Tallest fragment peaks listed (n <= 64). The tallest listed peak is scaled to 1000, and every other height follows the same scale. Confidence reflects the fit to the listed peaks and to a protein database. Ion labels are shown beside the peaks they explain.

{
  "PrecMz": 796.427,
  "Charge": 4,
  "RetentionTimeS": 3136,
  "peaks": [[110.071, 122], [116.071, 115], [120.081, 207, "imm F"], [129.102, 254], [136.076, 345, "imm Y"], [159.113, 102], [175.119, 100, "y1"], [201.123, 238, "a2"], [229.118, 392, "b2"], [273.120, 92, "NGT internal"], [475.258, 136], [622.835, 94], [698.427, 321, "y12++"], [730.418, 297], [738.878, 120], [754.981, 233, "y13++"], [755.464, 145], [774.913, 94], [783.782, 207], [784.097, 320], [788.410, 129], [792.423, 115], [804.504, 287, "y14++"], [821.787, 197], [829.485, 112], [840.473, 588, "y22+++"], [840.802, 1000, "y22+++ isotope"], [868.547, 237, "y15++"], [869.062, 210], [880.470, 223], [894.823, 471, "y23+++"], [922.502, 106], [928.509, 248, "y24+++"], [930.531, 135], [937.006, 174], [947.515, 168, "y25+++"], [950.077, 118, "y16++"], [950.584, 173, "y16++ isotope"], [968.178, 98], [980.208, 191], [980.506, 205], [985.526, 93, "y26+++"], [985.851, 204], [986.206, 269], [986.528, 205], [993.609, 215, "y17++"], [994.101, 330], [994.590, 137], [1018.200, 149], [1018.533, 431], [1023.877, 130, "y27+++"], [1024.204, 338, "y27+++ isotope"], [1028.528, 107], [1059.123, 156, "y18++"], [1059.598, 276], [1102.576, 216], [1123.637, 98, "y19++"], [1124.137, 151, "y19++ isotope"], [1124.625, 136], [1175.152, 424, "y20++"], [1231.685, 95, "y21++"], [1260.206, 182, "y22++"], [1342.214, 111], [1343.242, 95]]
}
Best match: IDNGTYGICEMSYKVIPILRLEAIPFAR (near certain)
PTMs: none
Formula: C145H232N36O40S2
Theoretical neutral mass: 3181.6668 Da
Share of listed intensity explained: 52%
Bonds covered: 17 of 27
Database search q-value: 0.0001
Source protein: Transcriptional regulator, TraR/DksA family (Amuc_0096, B2ULP7)
Order not shown by the fragments: P17-A27

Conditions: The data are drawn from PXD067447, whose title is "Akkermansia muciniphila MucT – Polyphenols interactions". Derived from Akkermansia muciniphila ATCC BAA-835. The peptides result from digestion with trypsin. Acquisition details: instrument Orbitrap Exploris 480, fragmentation HCD.